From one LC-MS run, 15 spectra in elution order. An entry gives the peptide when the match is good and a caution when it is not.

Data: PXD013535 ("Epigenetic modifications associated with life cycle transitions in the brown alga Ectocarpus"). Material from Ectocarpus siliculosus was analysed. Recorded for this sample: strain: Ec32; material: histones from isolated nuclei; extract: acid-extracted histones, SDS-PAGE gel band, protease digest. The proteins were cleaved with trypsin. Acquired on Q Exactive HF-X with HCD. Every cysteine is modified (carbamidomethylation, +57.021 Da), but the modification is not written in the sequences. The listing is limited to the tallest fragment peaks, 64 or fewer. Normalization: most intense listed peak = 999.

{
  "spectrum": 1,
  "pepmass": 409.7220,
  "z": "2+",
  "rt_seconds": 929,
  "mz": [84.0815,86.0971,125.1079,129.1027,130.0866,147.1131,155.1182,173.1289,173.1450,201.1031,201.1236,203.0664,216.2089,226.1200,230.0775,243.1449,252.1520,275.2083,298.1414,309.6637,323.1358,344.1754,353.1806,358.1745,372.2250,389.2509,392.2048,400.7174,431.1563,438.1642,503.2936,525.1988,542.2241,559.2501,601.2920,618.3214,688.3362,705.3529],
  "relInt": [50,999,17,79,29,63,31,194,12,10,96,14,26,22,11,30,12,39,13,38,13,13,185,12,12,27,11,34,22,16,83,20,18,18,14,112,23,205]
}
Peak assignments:
L/I immonium: 86.0971
y6: 705.3529
a2: 173.1289
y6++: 353.1806
y5: 618.3214
b2: 201.1236
y4: 503.2936
y1-H2O: 129.1027
y1: 147.1131
K-NH3 immonium: 84.0815
y2: 275.2083
y5++: 309.6637
precursor-H2O++: 400.7174
int. NK: 243.1449
y1-NH3: 130.0866
y3: 389.2509
y5-NH3: 601.2920
int. SD: 203.0664
y6-H2O++: 344.1754
b3-H2O: 298.1414
y4++: 252.1520
y3-NH3: 372.2250
int. DN: 230.0775
Matches:
1) LSDNNKK (99%)
PTMs: none; Precursor mass error: +0.1 ppm; Share of listed intensity explained: 90%; Bonds covered: 6 of 6; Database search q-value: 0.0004; Order not fixed by the main ion series: none

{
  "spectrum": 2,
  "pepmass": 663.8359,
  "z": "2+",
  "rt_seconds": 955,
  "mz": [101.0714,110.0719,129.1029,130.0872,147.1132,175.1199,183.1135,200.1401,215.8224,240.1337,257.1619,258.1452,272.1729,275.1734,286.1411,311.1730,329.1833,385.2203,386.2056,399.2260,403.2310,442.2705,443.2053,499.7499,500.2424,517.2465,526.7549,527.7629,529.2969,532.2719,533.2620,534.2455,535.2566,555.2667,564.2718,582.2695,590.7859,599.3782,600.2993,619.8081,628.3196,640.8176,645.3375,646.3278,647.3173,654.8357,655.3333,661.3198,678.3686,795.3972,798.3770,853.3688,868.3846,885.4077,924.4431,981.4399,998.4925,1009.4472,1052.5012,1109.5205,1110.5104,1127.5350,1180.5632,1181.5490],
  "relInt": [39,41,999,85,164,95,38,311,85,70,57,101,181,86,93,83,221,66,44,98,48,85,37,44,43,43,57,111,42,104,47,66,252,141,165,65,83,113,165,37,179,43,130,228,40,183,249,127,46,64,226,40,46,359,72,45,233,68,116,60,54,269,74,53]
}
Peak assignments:
y1-H2O: 129.1029
y7: 885.4077
b2: 200.1401
y9: 1127.5350
precursor-H2O++ iso1: 655.3333
y8: 998.4925
y6: 798.3770
b3: 329.1833
precursor-H2O++: 654.8357
y10++: 628.3196
y9++: 564.2718
y1: 147.1132
y9-H2O++: 555.2667
y5: 661.3198
b9: 1052.5012
y4: 532.2719
y2-NH3: 258.1452
y2: 275.1734
b4: 442.2705
y1-NH3: 130.0872
b10++: 590.7859
b3-H2O: 311.1730
b10: 1180.5632
b8: 924.4431
y3-H2O: 385.2203
b10-NH3++: 582.2695
b7: 795.3972
y9-H2O: 1109.5205
y2-H2O: 257.1619
b9++: 526.7549
y9-NH3: 1110.5104
y3: 403.2310
y7-NH3: 868.3846
y8++: 499.7499
y3-NH3: 386.2056
b5: 529.2969
H immonium: 110.0719
Q immonium: 101.0714
b2-NH3: 183.1135
y10-NH3++: 619.8081
y7++: 443.2053
Matches:
1) AKELSHEEQQK (99%)
PTMs: none; Precursor mass error: -0.2 ppm; Share of listed intensity explained: 72%; Bonds covered: 10 of 10; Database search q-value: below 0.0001; Order not fixed by the main ion series: none

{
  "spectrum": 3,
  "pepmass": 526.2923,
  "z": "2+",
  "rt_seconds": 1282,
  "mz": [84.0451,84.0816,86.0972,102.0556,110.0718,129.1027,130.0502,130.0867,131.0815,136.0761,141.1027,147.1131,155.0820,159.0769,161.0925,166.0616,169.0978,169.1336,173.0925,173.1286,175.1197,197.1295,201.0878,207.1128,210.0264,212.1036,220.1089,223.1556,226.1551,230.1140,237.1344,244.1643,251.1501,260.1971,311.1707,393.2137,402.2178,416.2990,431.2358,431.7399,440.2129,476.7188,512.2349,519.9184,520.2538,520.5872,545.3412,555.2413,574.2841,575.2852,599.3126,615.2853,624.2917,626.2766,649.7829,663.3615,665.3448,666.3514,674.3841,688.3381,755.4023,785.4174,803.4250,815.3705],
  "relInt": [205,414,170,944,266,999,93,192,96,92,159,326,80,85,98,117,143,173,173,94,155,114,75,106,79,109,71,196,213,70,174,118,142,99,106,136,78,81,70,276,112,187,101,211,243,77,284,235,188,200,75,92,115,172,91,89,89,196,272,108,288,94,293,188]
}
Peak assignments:
y1-H2O: 129.1027
E immonium: 102.0556
K-NH3 immonium: 84.0816
y1: 147.1131
y7: 755.4023
y2-H2O: 226.1551
E-H2O immonium: 84.0451
y1-NH3: 130.0867
a2: 141.1027
b2: 169.0978
y2: 244.1643
Matches:
1) APKPVDEAPK (90%)
PTMs: none; Precursor mass error: -0.9 ppm; Share of listed intensity explained: 35%; Bonds covered: 4 of 9; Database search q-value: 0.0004; Order not fixed by the main ion series: A1-P2, P4-A8

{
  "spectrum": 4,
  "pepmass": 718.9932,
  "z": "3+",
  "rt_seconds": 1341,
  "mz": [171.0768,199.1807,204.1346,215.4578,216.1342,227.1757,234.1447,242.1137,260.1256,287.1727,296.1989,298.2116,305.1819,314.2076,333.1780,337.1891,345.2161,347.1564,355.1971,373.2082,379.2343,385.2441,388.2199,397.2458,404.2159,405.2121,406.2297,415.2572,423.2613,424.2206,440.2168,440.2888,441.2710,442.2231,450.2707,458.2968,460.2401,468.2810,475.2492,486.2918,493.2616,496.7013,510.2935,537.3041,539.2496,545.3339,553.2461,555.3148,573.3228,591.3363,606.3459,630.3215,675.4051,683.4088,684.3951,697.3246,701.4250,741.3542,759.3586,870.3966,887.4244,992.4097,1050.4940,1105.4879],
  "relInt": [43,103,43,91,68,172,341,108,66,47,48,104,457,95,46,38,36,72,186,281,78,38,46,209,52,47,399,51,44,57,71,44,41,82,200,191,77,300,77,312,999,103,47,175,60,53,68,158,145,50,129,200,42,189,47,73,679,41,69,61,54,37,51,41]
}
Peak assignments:
y6: 630.3215
b9++: 496.7013
y7: 759.3586
b10++: 553.2461
y8-NH3: 870.3966
y8: 887.4244
y9: 1050.4940
y4: 405.2121
y7-H2O: 741.3542
b10: 1105.4879
b9: 992.4097
Matches:
1) M[+15.9949]QEHHQGAGLYQEPQGSNK (90%)
PTMs: oxidation on M1; Precursor mass error: +1.3 ppm; Share of listed intensity explained: 9%; Bonds covered: 6 of 18; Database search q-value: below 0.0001; Order not fixed by the main ion series: M1-G9, P14-Q15, G16-K19

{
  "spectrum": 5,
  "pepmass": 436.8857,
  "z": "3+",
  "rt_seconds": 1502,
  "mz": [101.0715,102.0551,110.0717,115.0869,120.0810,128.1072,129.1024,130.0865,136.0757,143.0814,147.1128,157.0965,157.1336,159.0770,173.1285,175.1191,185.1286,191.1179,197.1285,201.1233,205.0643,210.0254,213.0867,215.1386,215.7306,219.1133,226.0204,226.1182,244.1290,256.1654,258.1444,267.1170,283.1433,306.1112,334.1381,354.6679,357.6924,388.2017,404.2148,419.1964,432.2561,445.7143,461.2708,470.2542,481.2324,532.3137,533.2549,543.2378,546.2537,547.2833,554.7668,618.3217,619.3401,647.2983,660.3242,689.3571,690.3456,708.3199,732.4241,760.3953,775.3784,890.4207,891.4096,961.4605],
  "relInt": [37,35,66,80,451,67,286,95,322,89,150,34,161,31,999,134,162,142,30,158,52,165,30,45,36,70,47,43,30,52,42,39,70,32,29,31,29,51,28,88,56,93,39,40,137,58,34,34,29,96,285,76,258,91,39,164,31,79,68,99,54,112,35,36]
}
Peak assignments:
a2: 173.1285
F immonium: 120.0810
y1-H2O: 129.1024
y9++: 554.7668
b2: 201.1233
y1: 147.1128
int. FA-CO: 191.1179
y8++: 481.2324
y7: 890.4207
y1-NH3: 130.0865
y7++: 445.7143
y5: 647.2983
int. FA: 219.1133
y6++: 388.2017
y2-H2O: 258.1444
Q immonium: 101.0715
y8: 961.4605
E immonium: 102.0551
y4: 533.2549
int. DK: 244.1290
int. FAD: 334.1381
y9-NH3++: 546.2537
y3: 404.2148
Matches:
1) SIFADKNEQEK (99%)
PTMs: none; Precursor mass error: -0.4 ppm; Share of listed intensity explained: 52%; Bonds covered: 8 of 10; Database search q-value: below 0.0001; Order not fixed by the main ion series: S1-I2, Q9-E10

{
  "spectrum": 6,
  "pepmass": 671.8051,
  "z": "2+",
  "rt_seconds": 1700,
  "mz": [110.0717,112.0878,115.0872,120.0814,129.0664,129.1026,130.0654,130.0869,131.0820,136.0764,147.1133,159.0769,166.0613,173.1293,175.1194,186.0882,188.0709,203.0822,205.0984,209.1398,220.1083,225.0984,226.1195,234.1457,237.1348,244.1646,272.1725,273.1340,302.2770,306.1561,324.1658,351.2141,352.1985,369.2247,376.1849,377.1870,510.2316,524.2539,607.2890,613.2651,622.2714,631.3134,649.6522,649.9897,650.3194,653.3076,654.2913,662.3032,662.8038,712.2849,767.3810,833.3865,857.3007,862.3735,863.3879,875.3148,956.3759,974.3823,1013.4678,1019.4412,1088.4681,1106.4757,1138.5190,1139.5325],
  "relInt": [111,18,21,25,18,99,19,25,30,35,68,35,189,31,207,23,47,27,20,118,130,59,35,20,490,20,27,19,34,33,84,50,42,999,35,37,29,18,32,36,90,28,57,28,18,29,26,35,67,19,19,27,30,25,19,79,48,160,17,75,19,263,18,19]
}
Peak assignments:
y3: 369.2247
b2: 237.1348
y10: 1106.4757
y1: 175.1194
b9: 974.3823
a2: 209.1398
H immonium: 110.0717
y11++: 622.2714
b3: 324.1658
y9: 1019.4412
precursor-H2O++: 662.8038
int. HS: 225.0984
y3-H2O: 351.2141
b9-H2O: 956.3759
y3-NH3: 352.1985
y11-H2O++: 613.2651
b3-H2O: 306.1561
b5: 510.2316
y5: 631.3134
y7: 833.3865
y2: 272.1725
F immonium: 120.0814
b7: 712.2849
y10-H2O: 1088.4681
R-NH3 immonium: 112.0878
Matches:
1) VHSGESDFDPPR (99%)
PTMs: none; Precursor mass error: +0.5 ppm; Share of listed intensity explained: 68%; Bonds covered: 8 of 11; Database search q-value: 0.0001; Order not fixed by the main ion series: G4-E5, S6-D7, F8-D9

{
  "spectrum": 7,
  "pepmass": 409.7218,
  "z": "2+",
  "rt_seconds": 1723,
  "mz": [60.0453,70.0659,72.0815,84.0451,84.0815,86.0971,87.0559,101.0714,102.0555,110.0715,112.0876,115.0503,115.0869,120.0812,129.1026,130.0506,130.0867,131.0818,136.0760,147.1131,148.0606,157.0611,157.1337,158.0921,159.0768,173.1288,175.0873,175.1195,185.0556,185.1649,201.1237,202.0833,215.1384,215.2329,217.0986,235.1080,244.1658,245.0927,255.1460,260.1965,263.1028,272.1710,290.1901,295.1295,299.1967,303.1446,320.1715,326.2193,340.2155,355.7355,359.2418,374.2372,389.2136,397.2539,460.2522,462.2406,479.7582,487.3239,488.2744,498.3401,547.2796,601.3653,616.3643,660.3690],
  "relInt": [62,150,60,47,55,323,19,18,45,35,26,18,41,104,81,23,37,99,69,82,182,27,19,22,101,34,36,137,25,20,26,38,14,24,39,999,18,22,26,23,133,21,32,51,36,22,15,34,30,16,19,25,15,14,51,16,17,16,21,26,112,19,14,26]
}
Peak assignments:
L/I immonium: 86.0971
y1: 175.1195
y5: 547.2796
b2: 159.0768
a2: 131.0818
a1: 60.0453
V immonium: 72.0815
y4: 460.2522
y6: 660.3690
R-NH3 immonium: 112.0876
y1-NH3: 158.0921
a3: 244.1658
y3: 389.2136
Matches:
1) SALSAVDR (99%)
PTMs: none; Precursor mass error: -0.4 ppm; Share of listed intensity explained: 26%; Bonds covered: 5 of 7; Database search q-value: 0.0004; Order not fixed by the main ion series: S1-A2, V6-D7

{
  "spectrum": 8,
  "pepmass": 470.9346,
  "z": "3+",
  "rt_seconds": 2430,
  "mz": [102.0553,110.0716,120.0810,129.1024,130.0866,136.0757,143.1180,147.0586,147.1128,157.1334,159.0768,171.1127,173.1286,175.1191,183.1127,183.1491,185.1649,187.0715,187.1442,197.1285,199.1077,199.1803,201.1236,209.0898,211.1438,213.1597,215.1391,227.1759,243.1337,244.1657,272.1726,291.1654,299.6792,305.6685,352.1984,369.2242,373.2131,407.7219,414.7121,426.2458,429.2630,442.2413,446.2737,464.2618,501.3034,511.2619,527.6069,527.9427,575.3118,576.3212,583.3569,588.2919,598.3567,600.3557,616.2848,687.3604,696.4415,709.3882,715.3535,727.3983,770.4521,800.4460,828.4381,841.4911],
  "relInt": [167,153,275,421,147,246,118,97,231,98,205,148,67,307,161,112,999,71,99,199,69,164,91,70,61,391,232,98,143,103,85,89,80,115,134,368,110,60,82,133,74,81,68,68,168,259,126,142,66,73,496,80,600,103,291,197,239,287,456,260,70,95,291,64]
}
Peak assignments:
y6: 598.3567
y1-H2O: 129.1024
y1: 147.1128
y5: 501.3034
b2: 171.1127
y1-NH3: 130.0866
a2: 143.1180
y6-NH3++: 291.1654
y6++: 299.6792
y11-H2O++: 576.3212
Matches:
1) AVARALACPSPGLK (90%)
PTMs: only the fixed ones; Precursor mass error: +0.5 ppm; Share of listed intensity explained: 18%; Bonds covered: 4 of 13; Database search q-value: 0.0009; Order not fixed by the main ion series: A1-V2, A3-C8, S10-L13

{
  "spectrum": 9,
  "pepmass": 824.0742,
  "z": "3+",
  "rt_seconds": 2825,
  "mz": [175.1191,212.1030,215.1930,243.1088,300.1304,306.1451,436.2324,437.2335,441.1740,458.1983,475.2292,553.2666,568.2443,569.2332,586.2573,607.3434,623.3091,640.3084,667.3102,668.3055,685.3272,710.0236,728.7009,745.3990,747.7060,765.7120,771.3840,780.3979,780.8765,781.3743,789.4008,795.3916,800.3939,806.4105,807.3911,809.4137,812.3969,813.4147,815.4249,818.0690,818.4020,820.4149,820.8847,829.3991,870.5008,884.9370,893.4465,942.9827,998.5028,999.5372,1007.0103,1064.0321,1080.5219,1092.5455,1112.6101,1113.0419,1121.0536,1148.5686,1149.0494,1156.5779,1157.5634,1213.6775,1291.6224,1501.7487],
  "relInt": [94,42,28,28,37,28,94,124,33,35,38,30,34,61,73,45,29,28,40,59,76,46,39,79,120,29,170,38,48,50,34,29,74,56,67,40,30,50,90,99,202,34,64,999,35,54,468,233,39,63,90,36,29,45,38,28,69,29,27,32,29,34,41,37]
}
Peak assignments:
y15++: 829.3991
y16++: 893.4465
y17++: 942.9827
precursor-NH3+++: 818.4020
y22+++: 771.3840
y21+++: 747.7060
precursor-H2O+++: 818.0690
y1: 175.1191
y18++: 1007.0103
b8: 685.3272
y23+++: 800.3939
b7: 586.2573
y21++: 1121.0536
y15-NH3++: 820.8847
b7-NH3: 569.2332
b8-NH3: 668.3055
y16-NH3++: 884.9370
y14++ iso1: 781.3743
b9: 813.4147
y14++: 780.8765
y20++: 1092.5455
b3-H2O: 212.1030
b8-H2O: 667.3102
y18-NH3++: 998.5028
int. GNQ: 300.1304
y19++: 1064.0321
b6: 458.1983
b7-H2O: 568.2443
b6-NH3: 441.1740
y22++: 1156.5779
y10-NH3: 1080.5219
y5: 623.3091
int. NQ: 243.1088
Matches:
1) ASAGGNQVKPGFQMGGGFRTPSYR (90%)
PTMs: none; Precursor mass error: +1.5 ppm; Share of listed intensity explained: 72%; Bonds covered: 12 of 23; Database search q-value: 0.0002; Order not fixed by the main ion series: G11-R19, T20-Y23

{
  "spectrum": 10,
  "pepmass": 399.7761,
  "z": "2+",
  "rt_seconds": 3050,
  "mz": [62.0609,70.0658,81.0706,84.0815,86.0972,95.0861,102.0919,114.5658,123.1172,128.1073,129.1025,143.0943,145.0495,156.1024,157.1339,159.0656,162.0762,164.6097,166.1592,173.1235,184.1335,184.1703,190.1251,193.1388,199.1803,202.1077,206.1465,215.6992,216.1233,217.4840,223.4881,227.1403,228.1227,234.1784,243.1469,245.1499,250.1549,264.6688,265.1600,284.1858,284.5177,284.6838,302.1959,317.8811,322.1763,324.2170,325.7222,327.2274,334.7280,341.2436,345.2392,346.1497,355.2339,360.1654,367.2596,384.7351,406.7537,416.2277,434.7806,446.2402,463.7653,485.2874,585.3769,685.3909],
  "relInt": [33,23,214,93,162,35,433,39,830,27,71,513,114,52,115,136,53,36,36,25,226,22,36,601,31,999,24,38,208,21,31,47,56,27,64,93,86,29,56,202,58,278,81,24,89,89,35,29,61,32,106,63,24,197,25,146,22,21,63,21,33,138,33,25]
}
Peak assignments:
L/I immonium: 86.0972
a2: 157.1339
K-NH3 immonium: 84.0815
y1-H2O: 129.1025
Matches:
1) AIQIIIK (60%)

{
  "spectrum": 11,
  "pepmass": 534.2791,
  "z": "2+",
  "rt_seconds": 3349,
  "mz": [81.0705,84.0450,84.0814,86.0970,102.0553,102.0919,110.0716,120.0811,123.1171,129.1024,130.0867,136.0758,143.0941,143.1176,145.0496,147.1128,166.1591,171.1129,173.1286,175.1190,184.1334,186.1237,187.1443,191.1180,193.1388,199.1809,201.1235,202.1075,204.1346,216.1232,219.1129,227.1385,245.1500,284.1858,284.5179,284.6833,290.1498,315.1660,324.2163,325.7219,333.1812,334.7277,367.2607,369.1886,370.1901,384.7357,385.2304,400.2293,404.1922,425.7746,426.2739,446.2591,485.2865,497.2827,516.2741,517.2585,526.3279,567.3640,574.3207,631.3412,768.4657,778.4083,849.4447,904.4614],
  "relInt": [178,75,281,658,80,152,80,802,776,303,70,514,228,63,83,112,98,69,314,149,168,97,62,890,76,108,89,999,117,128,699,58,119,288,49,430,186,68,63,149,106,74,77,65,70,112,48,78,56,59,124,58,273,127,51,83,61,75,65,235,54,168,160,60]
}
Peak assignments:
a2: 191.1180
F immonium: 120.0811
b2: 219.1129
L/I immonium: 86.0970
y1-H2O: 129.1024
K-NH3 immonium: 84.0814
y7: 631.3412
b3: 290.1498
y8: 778.4083
y9: 849.4447
y2: 204.1346
y1: 147.1128
y3: 333.1812
y2-H2O: 186.1237
E immonium: 102.0553
E-H2O immonium: 84.0450
y1-NH3: 130.0867
y3-H2O: 315.1660
y6: 574.3207
y4: 446.2591
Matches:
1) AFAFGGAIEGK (99%)
PTMs: none; Precursor mass error: -1.0 ppm; Share of listed intensity explained: 43%; Bonds covered: 8 of 10; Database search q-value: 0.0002; Order not fixed by the main ion series: A1-F2, G6-A7

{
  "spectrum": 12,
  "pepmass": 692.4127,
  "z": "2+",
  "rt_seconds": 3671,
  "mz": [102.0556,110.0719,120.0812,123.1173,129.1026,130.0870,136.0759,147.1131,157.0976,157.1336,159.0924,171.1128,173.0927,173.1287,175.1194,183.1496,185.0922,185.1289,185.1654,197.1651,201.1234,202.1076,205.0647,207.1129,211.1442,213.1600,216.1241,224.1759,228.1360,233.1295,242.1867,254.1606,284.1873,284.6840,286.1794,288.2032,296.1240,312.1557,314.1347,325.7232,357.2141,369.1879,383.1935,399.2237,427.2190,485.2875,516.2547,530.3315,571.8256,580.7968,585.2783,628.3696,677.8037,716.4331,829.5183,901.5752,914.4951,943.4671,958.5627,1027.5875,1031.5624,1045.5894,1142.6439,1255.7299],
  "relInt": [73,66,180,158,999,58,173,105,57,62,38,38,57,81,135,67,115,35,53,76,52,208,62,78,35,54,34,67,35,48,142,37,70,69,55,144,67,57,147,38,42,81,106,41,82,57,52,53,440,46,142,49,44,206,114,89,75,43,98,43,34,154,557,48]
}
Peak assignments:
y10: 1142.6439
y10++: 571.8256
y6: 716.4331
y9: 1045.5894
int. PSE: 314.1347
y2: 288.2032
b2: 242.1867
y1: 175.1194
y7: 829.5183
y8: 958.5627
int. LPSE: 427.2190
E immonium: 102.0556
b2-H2O: 224.1759
int. PSE-H2O: 296.1240
y4: 530.3315
y11++: 628.3696
y11: 1255.7299
y9-H2O: 1027.5875
Matches:
1) KLPSEISVLEIR (99%)
PTMs: none; Precursor mass error: -1.8 ppm; Share of listed intensity explained: 38%; Bonds covered: 9 of 11; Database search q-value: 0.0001; Order not fixed by the main ion series: S7-V8, L9-E10

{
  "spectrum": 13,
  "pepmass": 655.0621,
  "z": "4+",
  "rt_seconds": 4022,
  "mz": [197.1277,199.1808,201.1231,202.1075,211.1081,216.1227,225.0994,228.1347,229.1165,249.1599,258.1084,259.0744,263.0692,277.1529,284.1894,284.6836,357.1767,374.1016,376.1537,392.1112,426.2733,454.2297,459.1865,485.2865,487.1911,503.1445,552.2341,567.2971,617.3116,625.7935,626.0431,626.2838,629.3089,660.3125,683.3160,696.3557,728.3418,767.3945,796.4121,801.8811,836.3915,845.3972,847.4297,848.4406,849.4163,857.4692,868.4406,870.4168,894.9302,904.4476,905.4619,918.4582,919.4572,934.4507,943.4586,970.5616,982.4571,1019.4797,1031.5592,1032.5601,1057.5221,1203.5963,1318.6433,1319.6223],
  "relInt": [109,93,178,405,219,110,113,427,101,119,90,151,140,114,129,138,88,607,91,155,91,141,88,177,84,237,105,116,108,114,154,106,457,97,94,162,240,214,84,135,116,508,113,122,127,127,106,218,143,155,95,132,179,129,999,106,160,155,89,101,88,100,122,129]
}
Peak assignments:
y17++: 943.4586
int. EM[+15.9949]D-H2O: 374.1016
y15++: 845.3972
y17+++: 629.3089
b2: 228.1347
y13++: 728.3418
b2-NH3: 211.1081
y7: 767.3945
int. DL-CO: 201.1231
y6: 696.3557
y8: 904.4476
y9: 1019.4797
int. EM[+15.9949]D: 392.1112
y16++: 894.9302
y4: 454.2297
int. M[+15.9949]D: 263.0692
y14++: 801.8811
y17-H2O++: 934.4507
y15-H2O++: 836.3915
int. PV: 197.1277
int. DL: 229.1165
y11: 1203.5963
int. PVSFHD: 683.3160
int. M[+15.9949]DL: 376.1537
int. QE: 258.1084
y19++: 1057.5221
b3: 357.1767
b4-NH3: 487.1911
Matches:
1) VQEM[+15.9949]DLPVSFHDAIDHAELGSYK (99%)
PTMs: oxidation on M4; Precursor mass error: +1.0 ppm; Share of listed intensity explained: 56%; Bonds covered: 14 of 22; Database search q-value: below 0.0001; Order not fixed by the main ion series: V1-Q2, D5-L6, H11-D12, A13-I14, E18-L19, G20-K23

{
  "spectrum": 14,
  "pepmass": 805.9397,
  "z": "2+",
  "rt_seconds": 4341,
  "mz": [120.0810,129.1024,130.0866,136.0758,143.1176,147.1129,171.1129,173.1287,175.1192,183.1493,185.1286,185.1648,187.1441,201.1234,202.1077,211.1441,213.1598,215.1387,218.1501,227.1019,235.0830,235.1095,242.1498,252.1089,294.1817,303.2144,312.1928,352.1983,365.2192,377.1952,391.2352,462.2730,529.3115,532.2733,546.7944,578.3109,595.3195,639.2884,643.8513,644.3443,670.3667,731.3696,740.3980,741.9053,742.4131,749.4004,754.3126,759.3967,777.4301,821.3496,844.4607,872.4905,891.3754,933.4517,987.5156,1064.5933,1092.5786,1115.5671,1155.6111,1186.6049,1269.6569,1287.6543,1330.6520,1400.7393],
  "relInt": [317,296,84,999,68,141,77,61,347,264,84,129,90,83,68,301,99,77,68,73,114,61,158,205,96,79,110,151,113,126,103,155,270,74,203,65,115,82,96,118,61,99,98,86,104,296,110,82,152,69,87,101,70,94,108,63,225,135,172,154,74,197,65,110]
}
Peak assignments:
y1: 175.1192
b2: 211.1441
y13++: 749.4004
a2: 183.1493
y11: 1287.6543
y10: 1186.6049
y9: 1115.5671
int. PLT: 312.1928
y12: 1400.7393
y8: 987.5156
y7: 872.4905
y13-H2O++: 740.3980
int. PLT-H2O: 294.1817
y6: 759.3967
y4: 532.2733
Matches:
1) IPLTAQDIQVELDR (99%)
PTMs: none; Precursor mass error: -1.7 ppm; Share of listed intensity explained: 27%; Bonds covered: 10 of 13; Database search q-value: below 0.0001; Order not fixed by the main ion series: Q9-V10, E11-D13

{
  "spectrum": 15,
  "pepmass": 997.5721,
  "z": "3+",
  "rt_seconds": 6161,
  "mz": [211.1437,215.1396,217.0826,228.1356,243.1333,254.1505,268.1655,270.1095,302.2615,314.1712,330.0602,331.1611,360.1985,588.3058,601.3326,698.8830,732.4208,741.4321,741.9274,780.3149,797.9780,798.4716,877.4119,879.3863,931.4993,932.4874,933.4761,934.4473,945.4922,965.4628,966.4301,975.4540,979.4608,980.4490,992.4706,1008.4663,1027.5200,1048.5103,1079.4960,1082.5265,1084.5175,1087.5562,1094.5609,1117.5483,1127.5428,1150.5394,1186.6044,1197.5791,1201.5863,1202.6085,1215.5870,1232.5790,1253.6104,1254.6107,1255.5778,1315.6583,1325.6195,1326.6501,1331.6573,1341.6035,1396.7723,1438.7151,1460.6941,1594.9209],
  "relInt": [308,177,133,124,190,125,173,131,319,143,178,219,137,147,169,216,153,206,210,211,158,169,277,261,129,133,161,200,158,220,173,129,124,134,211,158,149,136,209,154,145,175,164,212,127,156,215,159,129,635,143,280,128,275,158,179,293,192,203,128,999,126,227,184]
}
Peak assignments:
y13: 1396.7723
y13++: 698.8830
b14++ iso1: 741.9274
b14++: 741.4321
b2: 243.1333
b15: 1594.9209
a2: 215.1396
y10: 1087.5562
b15++: 797.9780
b14-H2O++: 732.4208
b3: 314.1712
Matches:
1) LEAAGLTLKDVEKLLPLVDENDLIGLAK (60%)